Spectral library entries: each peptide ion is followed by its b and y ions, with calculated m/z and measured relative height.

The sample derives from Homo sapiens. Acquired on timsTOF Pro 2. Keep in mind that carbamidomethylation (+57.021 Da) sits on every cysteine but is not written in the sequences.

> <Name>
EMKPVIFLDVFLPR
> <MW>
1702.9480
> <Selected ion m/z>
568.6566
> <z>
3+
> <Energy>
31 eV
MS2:
532.324/100 = y4
746.420/51 = y6
631.393/39 = y5
765.425/19 = b13^2
859.504/18 = y7
1073.570/18 = b9
389.185/14 = b3
585.307/14 = b5
845.459/12 = b7
698.391/10 = b6
658.392/9 = y11^2
1006.572/7 = y8
272.172/5 = y2
958.543/4 = b8
385.256/4 = y3

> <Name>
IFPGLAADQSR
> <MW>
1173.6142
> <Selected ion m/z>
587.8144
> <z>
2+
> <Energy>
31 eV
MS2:
647.311/100 = y6
576.274/74 = y5
390.210/63 = y3
914.469/52 = y9
817.416/41 = y8
760.395/37 = y7
599.355/35 = b6
415.234/30 = b4
505.237/27 = y4
261.160/24 = b2
528.318/14 = b5
1061.537/6 = y10

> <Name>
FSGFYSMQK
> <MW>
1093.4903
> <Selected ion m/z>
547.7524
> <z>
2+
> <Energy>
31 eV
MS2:
860.397/100 = y7
656.307/96 = y5
275.171/52 = y2
493.244/49 = y4
947.429/32 = y8

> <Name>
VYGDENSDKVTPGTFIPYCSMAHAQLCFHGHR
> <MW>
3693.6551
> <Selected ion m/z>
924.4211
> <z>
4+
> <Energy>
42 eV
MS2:
986.430/100 = y16^2
937.903/61 = y15^2
862.412/58 = b16^2
1042.972/58 = y17^2
564.230/47 = b5
1294.591/47 = y22^2
435.187/42 = b4
631.802/42 = y10^2
1116.506/41 = y18^2
926.441/38 = y7
1610.733/30 = b15
1463.665/27 = b14
1054.500/26 = y8
732.336/25 = b14^2
554.251/24 = b10^2
506.258/23 = y4
1244.067/23 = y21^2
653.327/19 = y5
1344.125/19 = y23^2
732.840/18 = y12^2
1008.427/18 = b9
1262.596/17 = y10
1333.633/11 = y11
1107.495/10 = b10
327.167/9 = y5^2
776.356/9 = y13^2
263.139/9 = b2
369.199/9 = y3
1125.537/9 = y9
1208.543/9 = b11